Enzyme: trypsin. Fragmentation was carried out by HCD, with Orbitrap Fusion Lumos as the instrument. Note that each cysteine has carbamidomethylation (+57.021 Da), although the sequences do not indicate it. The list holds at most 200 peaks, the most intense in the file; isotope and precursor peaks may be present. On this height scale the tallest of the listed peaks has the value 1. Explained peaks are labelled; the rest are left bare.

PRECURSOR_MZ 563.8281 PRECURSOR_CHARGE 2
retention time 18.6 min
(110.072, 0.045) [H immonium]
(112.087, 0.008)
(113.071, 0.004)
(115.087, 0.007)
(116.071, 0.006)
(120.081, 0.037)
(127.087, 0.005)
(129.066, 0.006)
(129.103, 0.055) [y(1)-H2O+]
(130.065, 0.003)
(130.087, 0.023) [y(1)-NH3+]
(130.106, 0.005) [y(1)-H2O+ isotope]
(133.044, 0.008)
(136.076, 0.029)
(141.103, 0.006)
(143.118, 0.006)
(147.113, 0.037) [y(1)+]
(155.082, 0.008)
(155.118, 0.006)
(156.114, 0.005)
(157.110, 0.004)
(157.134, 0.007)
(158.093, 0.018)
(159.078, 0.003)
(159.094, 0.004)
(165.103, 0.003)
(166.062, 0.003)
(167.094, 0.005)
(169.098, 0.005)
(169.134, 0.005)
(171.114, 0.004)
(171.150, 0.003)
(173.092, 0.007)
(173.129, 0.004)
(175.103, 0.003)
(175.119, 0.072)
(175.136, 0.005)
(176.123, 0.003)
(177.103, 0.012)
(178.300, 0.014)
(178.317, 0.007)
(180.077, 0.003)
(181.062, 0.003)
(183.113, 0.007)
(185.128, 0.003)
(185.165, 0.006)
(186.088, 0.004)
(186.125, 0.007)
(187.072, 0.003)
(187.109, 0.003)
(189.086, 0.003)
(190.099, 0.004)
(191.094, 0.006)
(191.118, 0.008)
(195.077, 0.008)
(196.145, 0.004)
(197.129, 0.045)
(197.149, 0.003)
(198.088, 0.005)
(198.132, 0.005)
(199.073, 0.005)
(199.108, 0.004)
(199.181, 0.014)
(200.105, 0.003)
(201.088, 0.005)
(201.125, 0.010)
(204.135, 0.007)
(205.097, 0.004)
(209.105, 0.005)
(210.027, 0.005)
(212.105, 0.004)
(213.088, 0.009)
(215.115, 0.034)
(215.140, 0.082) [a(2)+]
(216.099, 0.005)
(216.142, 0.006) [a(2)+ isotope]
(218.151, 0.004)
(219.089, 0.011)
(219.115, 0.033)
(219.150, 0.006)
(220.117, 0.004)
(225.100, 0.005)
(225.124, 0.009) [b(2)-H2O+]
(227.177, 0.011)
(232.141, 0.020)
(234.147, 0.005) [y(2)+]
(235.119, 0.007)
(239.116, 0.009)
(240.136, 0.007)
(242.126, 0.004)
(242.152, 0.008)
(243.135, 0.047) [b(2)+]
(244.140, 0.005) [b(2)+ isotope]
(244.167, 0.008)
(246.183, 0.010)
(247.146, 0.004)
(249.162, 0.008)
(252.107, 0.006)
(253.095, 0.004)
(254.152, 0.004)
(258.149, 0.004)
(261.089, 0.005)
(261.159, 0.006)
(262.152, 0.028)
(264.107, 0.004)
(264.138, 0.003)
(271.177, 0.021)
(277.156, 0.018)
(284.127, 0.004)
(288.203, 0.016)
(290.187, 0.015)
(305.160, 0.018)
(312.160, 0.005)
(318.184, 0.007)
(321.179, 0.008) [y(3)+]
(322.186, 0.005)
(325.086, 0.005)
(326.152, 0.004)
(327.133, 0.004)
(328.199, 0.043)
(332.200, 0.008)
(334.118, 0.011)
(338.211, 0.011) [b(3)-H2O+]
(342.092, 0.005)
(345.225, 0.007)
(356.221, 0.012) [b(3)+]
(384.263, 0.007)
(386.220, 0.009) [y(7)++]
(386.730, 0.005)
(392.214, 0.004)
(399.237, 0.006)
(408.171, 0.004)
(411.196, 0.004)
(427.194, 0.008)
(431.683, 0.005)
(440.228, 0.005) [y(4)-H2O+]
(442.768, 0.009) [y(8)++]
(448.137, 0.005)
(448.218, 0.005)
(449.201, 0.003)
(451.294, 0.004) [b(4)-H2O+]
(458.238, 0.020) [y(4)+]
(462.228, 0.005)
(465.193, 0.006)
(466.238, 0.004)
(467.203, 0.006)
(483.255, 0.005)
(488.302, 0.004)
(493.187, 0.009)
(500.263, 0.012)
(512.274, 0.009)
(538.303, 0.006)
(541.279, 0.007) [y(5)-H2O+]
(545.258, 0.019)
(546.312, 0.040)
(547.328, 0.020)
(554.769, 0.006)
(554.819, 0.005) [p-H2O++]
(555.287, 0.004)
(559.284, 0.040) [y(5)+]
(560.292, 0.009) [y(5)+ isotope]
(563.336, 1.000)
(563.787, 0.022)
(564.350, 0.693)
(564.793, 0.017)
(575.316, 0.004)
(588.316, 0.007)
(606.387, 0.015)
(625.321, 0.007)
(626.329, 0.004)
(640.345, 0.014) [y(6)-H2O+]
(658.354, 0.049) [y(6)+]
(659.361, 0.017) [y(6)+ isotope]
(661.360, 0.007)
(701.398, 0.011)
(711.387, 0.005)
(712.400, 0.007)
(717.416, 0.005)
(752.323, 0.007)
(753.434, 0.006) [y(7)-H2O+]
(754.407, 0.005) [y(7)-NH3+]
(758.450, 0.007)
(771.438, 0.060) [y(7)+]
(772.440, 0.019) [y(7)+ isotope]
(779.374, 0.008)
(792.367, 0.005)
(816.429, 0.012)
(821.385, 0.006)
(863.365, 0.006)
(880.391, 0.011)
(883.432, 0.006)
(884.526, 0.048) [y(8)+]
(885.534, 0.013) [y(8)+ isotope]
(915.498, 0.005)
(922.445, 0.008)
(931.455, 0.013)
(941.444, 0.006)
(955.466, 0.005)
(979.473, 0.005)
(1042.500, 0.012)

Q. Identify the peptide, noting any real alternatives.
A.
1. EIILVTHSSK (confident)